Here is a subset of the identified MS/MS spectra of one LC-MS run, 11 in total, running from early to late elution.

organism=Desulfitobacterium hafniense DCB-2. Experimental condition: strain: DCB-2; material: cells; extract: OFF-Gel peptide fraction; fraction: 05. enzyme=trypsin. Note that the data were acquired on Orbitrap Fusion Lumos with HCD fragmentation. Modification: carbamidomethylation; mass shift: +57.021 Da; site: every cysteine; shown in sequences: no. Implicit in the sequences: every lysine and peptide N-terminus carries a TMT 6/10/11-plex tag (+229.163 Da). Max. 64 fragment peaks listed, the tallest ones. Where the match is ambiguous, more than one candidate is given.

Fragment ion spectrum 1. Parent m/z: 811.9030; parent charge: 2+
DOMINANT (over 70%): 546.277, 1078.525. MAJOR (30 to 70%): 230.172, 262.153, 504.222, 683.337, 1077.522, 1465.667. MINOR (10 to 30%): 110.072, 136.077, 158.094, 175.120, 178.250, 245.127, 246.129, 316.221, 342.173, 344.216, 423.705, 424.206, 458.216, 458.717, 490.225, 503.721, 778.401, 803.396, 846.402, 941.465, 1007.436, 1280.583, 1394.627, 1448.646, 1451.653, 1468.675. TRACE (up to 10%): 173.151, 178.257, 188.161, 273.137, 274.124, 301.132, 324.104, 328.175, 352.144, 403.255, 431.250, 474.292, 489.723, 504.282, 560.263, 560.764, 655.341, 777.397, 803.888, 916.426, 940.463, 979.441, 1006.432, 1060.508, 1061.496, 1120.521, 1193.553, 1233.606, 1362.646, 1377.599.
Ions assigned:
m/z 175.120: y1 +R
m/z 262.153: y2 +S
m/z 504.282: y4 +LE
m/z 777.397: y6 +CI
m/z 940.463: y7 +Y
m/z 1077.522: y8 +H
m/z 344.216: b1 +N
m/z 431.250: b2 +S
m/z 546.277: b3 +D
m/z 683.337: b4 +H
m/z 846.402: b5 +Y
m/z 423.705: b5²⁺
m/z 1006.432: b6 +C
m/z 503.721: b6²⁺
m/z 560.263: b7²⁺ +I
m/z 158.094: y1-NH3
m/z 245.127: y2-NH3
m/z 316.221: a1
m/z 403.255: a2
m/z 655.341: a4
m/z 246.129: CI-CO internal
m/z 273.137: HY-CO internal
m/z 274.124: CI internal
m/z 301.132: HY internal
m/z 324.104: YC internal
m/z 110.072: Imm-H
m/z 136.077: Imm-Y
m/z 230.172: tag ion
m/z 560.764: b7²⁺ 13C
Rank 1: NSDHYCILESR
Estimated probability: 99%
Close rivals: none close
Mods: only the fixed ones; Bonds covered: 9 of 10; Observed mass: 1621.791 Da; Order not shown by the fragments: L8-E9

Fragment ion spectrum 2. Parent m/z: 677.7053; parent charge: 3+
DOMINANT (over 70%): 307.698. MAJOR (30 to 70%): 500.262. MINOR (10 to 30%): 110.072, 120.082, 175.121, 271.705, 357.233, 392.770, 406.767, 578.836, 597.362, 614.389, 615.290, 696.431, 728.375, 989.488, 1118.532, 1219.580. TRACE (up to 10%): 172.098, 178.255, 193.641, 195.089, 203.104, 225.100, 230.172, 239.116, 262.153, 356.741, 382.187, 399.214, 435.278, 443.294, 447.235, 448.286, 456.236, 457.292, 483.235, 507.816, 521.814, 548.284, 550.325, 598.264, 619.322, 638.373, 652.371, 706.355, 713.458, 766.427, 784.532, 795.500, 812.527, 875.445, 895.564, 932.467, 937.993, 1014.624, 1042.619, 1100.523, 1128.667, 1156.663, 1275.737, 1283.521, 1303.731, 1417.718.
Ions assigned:
m/z 175.121: y1 +R
m/z 262.153: y2 +S
m/z 399.214: y3 +H
m/z 500.262: y4 +T
m/z 615.290: y5 +D
m/z 728.375: y6 +I
m/z 875.445: y7 +F
m/z 932.467: y8 +G
m/z 989.488: y9 +G
m/z 1118.532: y10 +E
m/z 1219.580: y11 +T
m/z 1417.718: y13 +VV
m/z 193.641: b1²⁺ +R
m/z 614.389: b3 +LD
m/z 307.698: b3²⁺
m/z 713.458: b4 +V
m/z 357.233: b4²⁺
m/z 812.527: b5 +V
m/z 406.767: b5²⁺
m/z 457.292: b6²⁺ +T
m/z 1042.619: b7 +E
m/z 521.814: b7²⁺
m/z 550.325: b8²⁺ +G
m/z 1156.663: b9 +G
m/z 578.836: b9²⁺
m/z 1303.731: b10 +F
m/z 652.371: b10²⁺
m/z 766.427: b12²⁺ +ID
m/z 382.187: y3-NH3
m/z 483.235: y4-NH3
m/z 598.264: y5-NH3
m/z 1100.523: y10-H2O
m/z 597.362: b3-NH3
m/z 696.431: b4-NH3
m/z 795.500: b5-NH3
m/z 895.564: b6-H2O
m/z 448.286: b6-H2O²⁺
m/z 784.532: a5
m/z 1014.624: a7
m/z 1128.667: a9
m/z 1275.737: a10
m/z 225.100: HS internal
m/z 239.116: TH internal
m/z 110.072: Imm-H
m/z 120.082: Imm-F
m/z 230.172: tag ion
Rank 1: RLDVVTEGGFIDTHSR
Estimated probability: 99%
Close rivals: none close
Mods: only the fixed ones; Bonds covered: 14 of 15; Observed mass: 2030.094 Da; Order not shown by the fragments: L2-D3

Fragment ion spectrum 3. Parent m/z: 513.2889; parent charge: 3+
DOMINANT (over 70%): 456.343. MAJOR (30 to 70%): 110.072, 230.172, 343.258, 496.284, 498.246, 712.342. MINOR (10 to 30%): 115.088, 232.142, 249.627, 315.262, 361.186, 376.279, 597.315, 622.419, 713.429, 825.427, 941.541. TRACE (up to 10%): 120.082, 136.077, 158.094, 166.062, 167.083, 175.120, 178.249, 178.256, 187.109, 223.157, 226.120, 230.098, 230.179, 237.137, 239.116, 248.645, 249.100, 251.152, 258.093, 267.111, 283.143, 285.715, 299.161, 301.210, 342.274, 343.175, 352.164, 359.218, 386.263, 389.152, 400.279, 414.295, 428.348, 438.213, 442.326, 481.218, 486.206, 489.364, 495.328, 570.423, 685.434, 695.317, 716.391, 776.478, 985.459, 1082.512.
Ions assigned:
m/z 175.120: y1 +R
m/z 232.142: y2 +G
m/z 361.186: y3 +E
m/z 498.246: y4 +H
m/z 249.627: y4²⁺
m/z 597.315: y5 +V
m/z 299.161: y5²⁺
m/z 712.342: y6 +D
m/z 825.427: y7 +L
m/z 985.459: y8 +C
m/z 1082.512: y9 +P
m/z 343.258: b1 +I
m/z 456.343: b2 +I
m/z 713.429: b4 +PC
m/z 941.541: b6 +LD
m/z 158.094: y1-NH3
m/z 343.175: y3-H2O
m/z 481.218: y4-NH3
m/z 695.317: y6-NH3
m/z 315.262: a1
m/z 428.348: a2
m/z 685.434: a4
m/z 230.098: PC-CO internal
m/z 237.137: VH internal
m/z 239.116: HE-CO internal
m/z 249.100: HE-H2O internal
m/z 258.093: PC internal
m/z 267.111: HE internal
m/z 352.164: DVH internal
m/z 389.152: CLD internal
m/z 486.206: PCLD internal
m/z 110.072: Imm-H
m/z 230.172: tag ion
Rank 1: IIPCLDVHEGR
Estimated probability: 99%
Close rivals: none close
Mods: only the fixed ones; Bonds covered: 10 of 10; Observed mass: 1536.845 Da; Order not shown by the fragments: none

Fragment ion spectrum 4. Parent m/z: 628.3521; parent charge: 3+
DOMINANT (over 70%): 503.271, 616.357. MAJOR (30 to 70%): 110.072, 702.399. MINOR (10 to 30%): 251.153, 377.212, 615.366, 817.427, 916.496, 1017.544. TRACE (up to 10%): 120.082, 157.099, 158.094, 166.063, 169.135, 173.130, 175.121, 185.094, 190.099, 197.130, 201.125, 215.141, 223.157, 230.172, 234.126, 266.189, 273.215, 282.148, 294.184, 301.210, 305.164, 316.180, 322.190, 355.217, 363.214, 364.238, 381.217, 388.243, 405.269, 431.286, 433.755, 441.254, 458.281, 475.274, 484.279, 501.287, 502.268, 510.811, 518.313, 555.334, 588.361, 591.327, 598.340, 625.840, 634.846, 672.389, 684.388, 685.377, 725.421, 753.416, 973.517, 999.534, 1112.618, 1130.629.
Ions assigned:
m/z 175.121: y1 +R
m/z 322.190: y2 +F
m/z 518.313: y4 +PV
m/z 615.366: y5 +P
m/z 702.399: y6 +S
m/z 817.427: y7 +D
m/z 916.496: y8 +V
m/z 1017.544: y9 +T
m/z 1130.629: y10 +L
m/z 301.210: b1 +A
m/z 388.243: b2 +S
m/z 503.271: b3 +D
m/z 616.357: b4 +I
m/z 753.416: b5 +H
m/z 377.212: b5²⁺
m/z 433.755: b6²⁺ +L
m/z 484.279: b7²⁺ +T
m/z 591.327: b9²⁺ +VD
m/z 634.846: b10²⁺ +S
m/z 158.094: y1-NH3
m/z 305.164: y2-NH3
m/z 501.287: y4-NH3
m/z 684.388: y6-H2O
m/z 685.377: y6-NH3
m/z 999.534: y9-H2O
m/z 1112.618: y10-H2O
m/z 598.340: b4-H2O
m/z 625.840: b10-H2O²⁺
m/z 273.215: a1
m/z 475.274: a3
m/z 588.361: a4
m/z 725.421: a5
m/z 157.099: SP-CO internal
m/z 169.135: PV-CO internal
m/z 173.130: TV-CO internal
m/z 185.094: SP internal
m/z 197.130: PV internal
m/z 201.125: TV internal
m/z 215.141: LT internal
m/z 223.157: IH-CO internal
m/z 251.153: IH internal
m/z 282.148: SPP internal
m/z 294.184: PPV internal
m/z 364.238: IHL internal
m/z 381.217: SPPV internal
m/z 441.254: PPVF internal
m/z 110.072: Imm-H
m/z 120.082: Imm-F
m/z 230.172: tag ion
Rank 1: ASDIHLTVDSPPVFR
Estimated probability: 99%
Close rivals: none close
Mods: only the fixed ones; Bonds covered: 13 of 14; Observed mass: 1882.034 Da; Order not shown by the fragments: P12-V13

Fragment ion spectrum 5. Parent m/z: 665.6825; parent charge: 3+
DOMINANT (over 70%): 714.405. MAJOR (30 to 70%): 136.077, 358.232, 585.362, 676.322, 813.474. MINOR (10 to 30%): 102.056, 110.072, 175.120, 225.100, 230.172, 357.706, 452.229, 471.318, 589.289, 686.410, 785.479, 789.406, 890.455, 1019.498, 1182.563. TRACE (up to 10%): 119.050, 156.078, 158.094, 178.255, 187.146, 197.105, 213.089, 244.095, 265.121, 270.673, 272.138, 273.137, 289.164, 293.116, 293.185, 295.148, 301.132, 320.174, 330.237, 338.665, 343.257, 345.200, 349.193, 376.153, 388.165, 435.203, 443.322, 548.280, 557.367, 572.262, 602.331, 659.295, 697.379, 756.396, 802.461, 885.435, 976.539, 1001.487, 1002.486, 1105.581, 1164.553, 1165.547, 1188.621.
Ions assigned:
m/z 175.120: y1 +R
m/z 289.164: y2 +N
m/z 452.229: y3 +Y
m/z 589.289: y4 +H
m/z 295.148: y4²⁺
m/z 676.322: y5 +S
m/z 338.665: y5²⁺
m/z 789.406: y6 +I
m/z 890.455: y7 +T
m/z 1019.498: y8 +E
m/z 1182.563: y9 +Y
m/z 358.232: b1 +Q
m/z 471.318: b2 +L
m/z 585.362: b3 +N
m/z 714.405: b4 +E
m/z 813.474: b5 +V
m/z 976.539: b6 +Y
m/z 1105.581: b7 +E
m/z 158.094: y1-NH3
m/z 272.138: y2-NH3
m/z 435.203: y3-NH3
m/z 572.262: y4-NH3
m/z 659.295: y5-NH3
m/z 1001.487: y8-H2O
m/z 1164.553: y9-H2O
m/z 1165.547: y9-NH3
m/z 697.379: b4-NH3
m/z 1188.621: b8-H2O
m/z 330.237: a1
m/z 443.322: a2
m/z 557.367: a3
m/z 686.410: a4
m/z 785.479: a5
m/z 197.105: SH-CO internal
m/z 225.100: SH internal
m/z 244.095: NE internal
m/z 265.121: YE-CO internal
m/z 273.137: HY-CO internal
m/z 293.116: YE internal
m/z 301.132: HY internal
m/z 388.165: SHY internal
m/z 102.056: Imm-E
m/z 110.072: Imm-H
m/z 136.077: Imm-Y
m/z 230.172: tag ion
m/z 1002.486: y8-H2O 13C
Rank 1: QLNEVYETISHYNR
Estimated probability: 99%
Close rivals: none close
Mods: only the fixed ones; Bonds covered: 13 of 13; Observed mass: 1994.026 Da; Order not shown by the fragments: none

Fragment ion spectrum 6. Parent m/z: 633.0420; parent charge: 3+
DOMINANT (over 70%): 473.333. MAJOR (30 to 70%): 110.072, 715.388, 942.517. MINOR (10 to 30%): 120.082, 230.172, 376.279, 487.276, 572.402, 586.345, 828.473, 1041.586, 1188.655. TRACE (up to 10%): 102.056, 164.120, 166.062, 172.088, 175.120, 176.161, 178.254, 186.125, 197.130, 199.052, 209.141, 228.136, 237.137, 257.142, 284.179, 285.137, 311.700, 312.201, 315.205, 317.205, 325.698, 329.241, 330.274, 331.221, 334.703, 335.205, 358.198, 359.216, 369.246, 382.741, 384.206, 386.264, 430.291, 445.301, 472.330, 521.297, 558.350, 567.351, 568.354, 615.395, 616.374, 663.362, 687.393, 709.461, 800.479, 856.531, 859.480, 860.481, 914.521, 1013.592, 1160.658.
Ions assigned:
m/z 376.279: y1 +K
m/z 473.333: y2 +P
m/z 572.402: y3 +V
m/z 709.461: y4 +H
m/z 856.531: y5 +F
m/z 359.216: b1 +E
m/z 487.276: b2 +Q
m/z 586.345: b3 +V
m/z 715.388: b4 +E
m/z 828.473: b5 +I
m/z 942.517: b6 +N
m/z 1041.586: b7 +V
m/z 1188.655: b8 +F
m/z 663.362: b9²⁺ +H
m/z 331.221: a1
m/z 558.350: a3
m/z 687.393: a4
m/z 800.479: a5
m/z 914.521: a6
m/z 1013.592: a7
m/z 1160.658: a8
m/z 197.130: VP internal
m/z 209.141: HV-CO internal
m/z 228.136: QV internal
m/z 237.137: HV internal
m/z 257.142: FH-CO internal
m/z 285.137: FH internal
m/z 384.206: VFH internal
m/z 102.056: Imm-E
m/z 110.072: Imm-H
m/z 120.082: Imm-F
m/z 230.172: tag ion
Rank 1: EQVEINVFHVPK
Estimated probability: 99%
Close rivals: none close
Mods: only the fixed ones; Bonds covered: 11 of 11; Observed mass: 1896.104 Da; Order not shown by the fragments: none

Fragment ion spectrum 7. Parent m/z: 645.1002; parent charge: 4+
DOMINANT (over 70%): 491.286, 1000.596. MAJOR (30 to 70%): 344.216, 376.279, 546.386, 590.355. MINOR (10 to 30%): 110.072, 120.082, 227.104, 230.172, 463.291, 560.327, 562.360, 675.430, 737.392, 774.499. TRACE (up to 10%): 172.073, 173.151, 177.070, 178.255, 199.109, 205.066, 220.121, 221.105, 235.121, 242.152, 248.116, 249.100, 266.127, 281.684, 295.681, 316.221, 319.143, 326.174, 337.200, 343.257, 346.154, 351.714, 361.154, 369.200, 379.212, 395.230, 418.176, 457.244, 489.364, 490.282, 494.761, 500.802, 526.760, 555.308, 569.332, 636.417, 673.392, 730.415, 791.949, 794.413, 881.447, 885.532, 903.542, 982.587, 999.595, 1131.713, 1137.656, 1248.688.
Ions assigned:
m/z 376.279: y1 +K
m/z 489.364: y2 +L
m/z 546.386: y3 +G
m/z 675.430: y4 +E
m/z 774.499: y5 +V
m/z 903.542: y6 +E
m/z 1000.596: y7 +P
m/z 500.802: y7²⁺
m/z 1137.656: y8 +H
m/z 569.332: y8²⁺
m/z 791.949: y12²⁺
m/z 344.216: b1 +N
m/z 491.286: b2 +F
m/z 590.355: b3 +V
m/z 737.392: b4 +M(+15.99)
m/z 794.413: b5 +G
m/z 881.447: b6 +S
m/z 885.532: y6-H2O
m/z 982.587: y7-H2O
m/z 560.327: y8-H2O²⁺
m/z 1248.688: y9-NH3
m/z 673.392: b4-CH4SO
m/z 730.415: b5-CH4SO
m/z 316.221: a1
m/z 463.291: a2
m/z 562.360: a3
m/z 172.073: NG internal
m/z 177.070: M(+15.99)G-CO internal
m/z 199.109: PE-CO internal
m/z 205.066: M(+15.99)G internal
m/z 227.104: PE internal
m/z 235.121: HP internal
m/z 242.152: LQ internal
m/z 266.127: QH internal
m/z 319.143: NGF internal
m/z 326.174: PEV internal
m/z 379.212: LQH internal
m/z 110.072: Imm-H
m/z 120.082: Imm-F
m/z 230.172: tag ion
Rank 1: NFVM(+15.99)GSNGFLQHPEVEGLK
Estimated probability: 99%
Close rivals: none close
Mods: oxidation on M4; Bonds covered: 15 of 18; Observed mass: 2576.372 Da; Order not shown by the fragments: G8-Q11

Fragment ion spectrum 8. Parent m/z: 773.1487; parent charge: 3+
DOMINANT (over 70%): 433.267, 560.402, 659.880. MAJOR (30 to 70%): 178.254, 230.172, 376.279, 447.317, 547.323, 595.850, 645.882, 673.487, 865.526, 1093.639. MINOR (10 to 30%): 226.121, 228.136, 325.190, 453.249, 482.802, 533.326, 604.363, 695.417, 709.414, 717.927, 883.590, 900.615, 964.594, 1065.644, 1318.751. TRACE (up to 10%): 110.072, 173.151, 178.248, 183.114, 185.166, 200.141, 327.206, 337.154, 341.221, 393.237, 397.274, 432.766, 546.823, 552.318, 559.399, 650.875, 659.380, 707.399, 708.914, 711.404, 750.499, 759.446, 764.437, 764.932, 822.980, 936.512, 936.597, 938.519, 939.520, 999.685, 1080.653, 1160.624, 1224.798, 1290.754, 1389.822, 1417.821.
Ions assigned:
m/z 376.279: y1 +K
m/z 447.317: y2 +A
m/z 560.402: y3 +L
m/z 673.487: y4 +I
m/z 900.615: y6 +QV
m/z 999.685: y7 +V
m/z 1224.798: y9 +PQ
m/z 393.237: b1 +Y
m/z 750.499: b2 +K
m/z 865.526: b3 +D
m/z 433.267: b3²⁺
m/z 964.594: b4 +V
m/z 482.802: b4²⁺
m/z 1093.639: b5 +E
m/z 547.323: b5²⁺
m/z 595.850: b6²⁺ +P
m/z 1318.751: b7 +Q
m/z 659.880: b7²⁺
m/z 1417.821: b8 +V
m/z 709.414: b8²⁺
m/z 822.980: b10²⁺ +QV
m/z 883.590: y6-NH3
m/z 650.875: b7-H2O²⁺
m/z 764.437: b9-H2O²⁺
m/z 764.932: b9-NH3²⁺
m/z 936.597: a4
m/z 1065.644: a5
m/z 1290.754: a7
m/z 1389.822: a8
m/z 200.141: QV-CO internal
m/z 226.121: PQ internal
m/z 228.136: QV internal
m/z 325.190: PQV internal
m/z 327.206: VQV internal
m/z 341.221: QVI internal
m/z 453.249: PQVQ internal
m/z 552.318: PQVQV internal
m/z 230.172: tag ion
Rank 1: YKDVEPQVQVILAK
Estimated probability: 99%
Close rivals: none close
Mods: only the fixed ones; Bonds covered: 12 of 13; Observed mass: 2316.424 Da; Order not shown by the fragments: Q9-V10

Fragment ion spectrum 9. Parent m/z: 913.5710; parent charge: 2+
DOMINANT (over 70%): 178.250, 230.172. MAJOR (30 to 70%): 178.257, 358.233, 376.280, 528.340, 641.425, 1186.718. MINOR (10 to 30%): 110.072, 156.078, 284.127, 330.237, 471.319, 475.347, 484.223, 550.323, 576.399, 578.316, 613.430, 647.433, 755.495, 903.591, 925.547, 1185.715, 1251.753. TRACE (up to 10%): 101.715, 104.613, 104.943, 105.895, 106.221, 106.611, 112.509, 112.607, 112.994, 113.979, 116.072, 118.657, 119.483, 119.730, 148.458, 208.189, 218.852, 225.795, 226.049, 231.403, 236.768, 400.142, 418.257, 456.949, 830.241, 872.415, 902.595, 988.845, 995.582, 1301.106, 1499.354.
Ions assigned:
m/z 376.280: y1 +K
m/z 475.347: y2 +V
m/z 576.399: y3 +T
m/z 647.433: y4 +A
m/z 902.595: y7 +ALA
m/z 1185.715: y10 +PAD
m/z 358.233: b1 +Q
m/z 471.319: b2 +L
m/z 528.340: b3 +G
m/z 641.425: b4 +L
m/z 995.582: b8
m/z 330.237: a1
m/z 613.430: a4
m/z 284.127: PAD internal
m/z 230.172: tag ion
Rank 1: QLGLPADALAATVK
Estimated probability: 99%
Close rivals: none close
Mods: only the fixed ones; Bonds covered: 10 of 13; Observed mass: 1825.127 Da; Order not shown by the fragments: P5-D7, L9-A10

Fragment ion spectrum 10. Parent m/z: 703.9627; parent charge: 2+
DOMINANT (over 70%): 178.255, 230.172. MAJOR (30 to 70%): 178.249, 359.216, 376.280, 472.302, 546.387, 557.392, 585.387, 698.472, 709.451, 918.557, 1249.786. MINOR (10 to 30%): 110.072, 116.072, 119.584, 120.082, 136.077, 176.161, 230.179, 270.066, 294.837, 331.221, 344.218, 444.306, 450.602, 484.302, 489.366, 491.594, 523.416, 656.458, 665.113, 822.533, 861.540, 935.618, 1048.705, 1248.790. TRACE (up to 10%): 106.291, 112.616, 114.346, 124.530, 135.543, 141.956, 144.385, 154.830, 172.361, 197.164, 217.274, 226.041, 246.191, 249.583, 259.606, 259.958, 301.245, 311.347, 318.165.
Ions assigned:
m/z 376.280: y1 +K
m/z 489.366: y2 +L
m/z 546.387: y3 +G
m/z 709.451: y4 +Y
m/z 822.533: y5 +I
m/z 935.618: y6 +L
m/z 1048.705: y7 +L
m/z 359.216: b1 +E
m/z 472.302: b2 +L
m/z 585.387: b3 +L
m/z 698.472: b4 +I
m/z 861.540: b5 +Y
m/z 918.557: b6 +G
m/z 331.221: a1
m/z 444.306: a2
m/z 557.392: a3
m/z 136.077: Imm-Y
m/z 230.172: tag ion
Rank 1: ELLIYGLK
Estimated probability: 99%
Close rivals: none close
Mods: only the fixed ones; Bonds covered: 7 of 7; Observed mass: 1405.911 Da; Order not shown by the fragments: none

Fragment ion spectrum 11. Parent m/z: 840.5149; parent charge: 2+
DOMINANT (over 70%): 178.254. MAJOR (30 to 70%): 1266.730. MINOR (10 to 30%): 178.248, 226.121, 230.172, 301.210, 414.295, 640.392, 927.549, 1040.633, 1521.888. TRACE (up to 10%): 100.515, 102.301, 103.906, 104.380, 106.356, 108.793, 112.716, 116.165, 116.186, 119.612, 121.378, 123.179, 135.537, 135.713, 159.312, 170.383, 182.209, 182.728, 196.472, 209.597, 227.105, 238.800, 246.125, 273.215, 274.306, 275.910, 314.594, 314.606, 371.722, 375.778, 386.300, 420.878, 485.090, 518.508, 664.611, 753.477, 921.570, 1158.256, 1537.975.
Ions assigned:
m/z 927.549: y8
m/z 1040.633: y9 +I
m/z 1266.730: y11 +PE
m/z 301.210: b1 +A
m/z 414.295: b2 +L
m/z 640.392: b4 +PE
m/z 753.477: b5 +I
m/z 921.570: b7 +PA
m/z 371.722: y6-NH3²⁺
m/z 273.215: a1
m/z 386.300: a2
m/z 230.172: tag ion
Rank 1: ALPEIPAPQIFVR
Estimated probability: 90%
Close rivals: none close
Mods: only the fixed ones; Bonds covered: 5 of 12; Observed mass: 1679.015 Da; Order not shown by the fragments: P3-E4, P6-A7, P8-R13